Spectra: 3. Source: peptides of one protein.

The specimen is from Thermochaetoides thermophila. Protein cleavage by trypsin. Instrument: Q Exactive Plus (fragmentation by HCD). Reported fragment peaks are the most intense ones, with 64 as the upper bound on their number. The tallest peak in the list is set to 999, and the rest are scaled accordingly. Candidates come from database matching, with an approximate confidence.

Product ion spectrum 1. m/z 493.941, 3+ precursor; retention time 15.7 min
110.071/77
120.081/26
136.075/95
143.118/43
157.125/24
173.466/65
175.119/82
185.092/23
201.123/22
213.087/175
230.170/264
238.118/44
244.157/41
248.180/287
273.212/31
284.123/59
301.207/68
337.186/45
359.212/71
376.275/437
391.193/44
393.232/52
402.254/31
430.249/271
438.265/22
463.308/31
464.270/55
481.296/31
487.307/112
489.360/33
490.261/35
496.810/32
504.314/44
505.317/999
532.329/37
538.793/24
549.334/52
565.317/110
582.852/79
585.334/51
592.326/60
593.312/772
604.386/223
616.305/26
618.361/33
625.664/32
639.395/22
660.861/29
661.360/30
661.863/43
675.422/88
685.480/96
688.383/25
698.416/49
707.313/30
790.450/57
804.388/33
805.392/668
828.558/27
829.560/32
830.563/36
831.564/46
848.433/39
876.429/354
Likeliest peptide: (tmt)-EAYPDAVEK(tmt)
Estimated confidence: very strong, 99%
Peak labels: {"imm(Y)": 136.075, "internal-PD-CO": 185.092, "internal-PD": 213.087, "tag ion": 230.170, "y2-H2O^2+": 244.157, "internal-PDA": 284.123, "b1": 359.212, "y1": 376.275, "a2": 402.254, "b2": 430.249, "y2-H2O": 487.307, "y2": 505.317, "a3": 565.317, "b3": 593.312, "y3": 604.386, "y4": 675.422, "y5": 790.450, "b5": 805.392, "a6": 848.433, "b6": 876.429}

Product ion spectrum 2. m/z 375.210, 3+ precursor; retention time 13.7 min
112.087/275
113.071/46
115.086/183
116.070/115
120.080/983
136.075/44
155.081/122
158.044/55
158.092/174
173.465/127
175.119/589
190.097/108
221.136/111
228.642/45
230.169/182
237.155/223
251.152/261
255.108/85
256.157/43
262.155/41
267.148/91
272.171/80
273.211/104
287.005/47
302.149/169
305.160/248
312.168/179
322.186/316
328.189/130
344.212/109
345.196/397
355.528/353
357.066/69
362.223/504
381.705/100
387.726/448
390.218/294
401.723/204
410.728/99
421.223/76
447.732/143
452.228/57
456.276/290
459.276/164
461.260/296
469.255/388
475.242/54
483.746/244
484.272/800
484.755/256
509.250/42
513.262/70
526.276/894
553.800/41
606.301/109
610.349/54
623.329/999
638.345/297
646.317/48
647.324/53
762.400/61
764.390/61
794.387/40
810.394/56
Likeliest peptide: (tmt)-DRPGFFR
Estimated confidence: very strong, 99%
Peak labels: {"imm(R-NH3)": 112.087, "imm(F)": 120.080, "internal-PG": 155.081, "y1-NH3": 158.092, "y1": 175.119, "tag ion": 230.169, "b2^2+": 251.152, "internal-PGF": 302.149, "y2-NH3": 305.160, "y5^2+": 312.168, "y2": 322.186, "b4^2+": 328.189, "b1": 345.196, "y6-NH3^2+": 381.705, "y6^2+": 390.218, "b5^2+": 401.723, "y3-NH3": 452.228, "y3": 469.255, "b2-NH3": 484.272, "y4-NH3": 509.250, "y4": 526.276, "y5-NH3": 606.301, "y5": 623.329, "b4-NH3": 638.345, "y6-NH3": 762.400}

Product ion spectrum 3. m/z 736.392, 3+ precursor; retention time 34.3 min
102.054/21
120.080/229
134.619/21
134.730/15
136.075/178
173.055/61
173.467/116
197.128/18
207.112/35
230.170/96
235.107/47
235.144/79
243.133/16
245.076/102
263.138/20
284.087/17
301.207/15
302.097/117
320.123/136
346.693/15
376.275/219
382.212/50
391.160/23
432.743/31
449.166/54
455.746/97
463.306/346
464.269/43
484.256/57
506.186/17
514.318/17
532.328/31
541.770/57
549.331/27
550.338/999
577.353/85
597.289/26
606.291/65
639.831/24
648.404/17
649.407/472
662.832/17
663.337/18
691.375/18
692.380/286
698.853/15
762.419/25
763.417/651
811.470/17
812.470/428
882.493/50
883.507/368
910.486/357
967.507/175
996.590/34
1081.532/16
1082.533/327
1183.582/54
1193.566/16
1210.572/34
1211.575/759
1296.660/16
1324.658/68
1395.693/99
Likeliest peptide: (tmt)-AYLDAFGDEIAYVSSK(tmt)
Estimated confidence: very strong, 99%
Peak labels: {"imm(E)": 102.054, "imm(F)": 120.080, "imm(Y)": 136.075, "internal-GD": 173.055, "internal-AY-CO": 207.112, "tag ion": 230.170, "internal-AY": 235.107, "internal-YV-CO": 235.144, "internal-EI": 243.133, "internal-DE": 245.076, "internal-YV": 263.138, "internal-GDE-H2O": 284.087, "b1": 301.207, "internal-GDE": 302.097, "internal-FGD": 320.123, "y1": 376.275, "internal-DAFG": 391.160, "internal-FGDE": 449.166, "y2": 463.306, "b2": 464.269, "y3-H2O": 532.328, "y3": 550.338, "b3": 577.353, "y4": 649.407, "b4": 692.380, "b5": 763.417, "y5": 812.470, "a6": 882.493, "y6": 883.507, "b6": 910.486, "b7": 967.507, "y7": 996.590, "b8": 1082.533, "a9": 1183.582, "b9-H2O": 1193.566, "b9": 1211.575, "a10": 1296.660, "b10": 1324.658, "b11": 1395.693}

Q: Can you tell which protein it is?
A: Uncharacterized protein (CTHT_0015440, G0S1Z9, Chaetomium thermophilum).

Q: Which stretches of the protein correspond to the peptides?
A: DRPGFFR (15-21), EAYPDAVEK (459-467), AYLDAFGDEIAYVSSK (716-731).

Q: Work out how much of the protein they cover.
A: Coverage by residue: 32 of 1003 (3%).